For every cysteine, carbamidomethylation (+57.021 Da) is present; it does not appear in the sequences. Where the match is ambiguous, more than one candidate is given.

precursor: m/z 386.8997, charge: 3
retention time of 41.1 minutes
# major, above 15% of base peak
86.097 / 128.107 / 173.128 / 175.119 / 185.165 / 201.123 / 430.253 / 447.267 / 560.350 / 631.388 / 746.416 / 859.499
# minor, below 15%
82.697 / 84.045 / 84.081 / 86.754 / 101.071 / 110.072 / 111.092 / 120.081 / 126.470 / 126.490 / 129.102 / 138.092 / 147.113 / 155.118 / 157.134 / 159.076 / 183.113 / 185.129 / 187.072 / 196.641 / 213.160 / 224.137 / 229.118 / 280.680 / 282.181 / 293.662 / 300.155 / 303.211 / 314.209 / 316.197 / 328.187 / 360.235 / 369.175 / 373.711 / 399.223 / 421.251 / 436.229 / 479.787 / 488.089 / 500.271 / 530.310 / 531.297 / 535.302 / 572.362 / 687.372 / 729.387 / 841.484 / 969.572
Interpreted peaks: y_1+ +R 175.119, y_2+ +K 303.211, y_3+ +G 360.235, y_4+ +S 447.267, y_4++ 224.137, y_5+ +L 560.350, y_5++ 280.680, y_6+ +A 631.388, y_6++ 316.197, y_7+ +D 746.416, y_7++ 373.711, y_8+ +L 859.499, y_8++ 430.253, y_9++ +V 479.787, y_10++ +T 530.310, b_2+ +VT 201.123, y_7-NH3+ 729.387, y_8-H2O+ 841.484, y_8-H2O++ 421.251, b_2-H2O+ 183.113, b_3-H2O+ 282.181, a_2+ 173.128, AL-CO internal 157.134, DA-CO internal 159.076, AL internal 185.129, VL-CO internal 185.165, DA internal 187.072, VL internal 213.160, LD internal 229.118, LDA internal 300.155, TVL internal 314.209, VLD internal 328.187, VLDA internal 399.223, imm K-NH3 84.081, imm L/I 86.097
Candidates, best first:
#1 VTVLDALSGKR	near certain, 99%
Molecular formula: C50H91N15O16; Theoretical neutral mass: 1157.6768 Da; Precursor error: +0.4 ppm; Backbone bonds with an ion: 10 of 10; Protein's organism: Sordaria macrospora; Residues the ladder does not order: none

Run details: Sampled organism(s): Sordaria macrospora. Digestion of the proteins employed trypsin.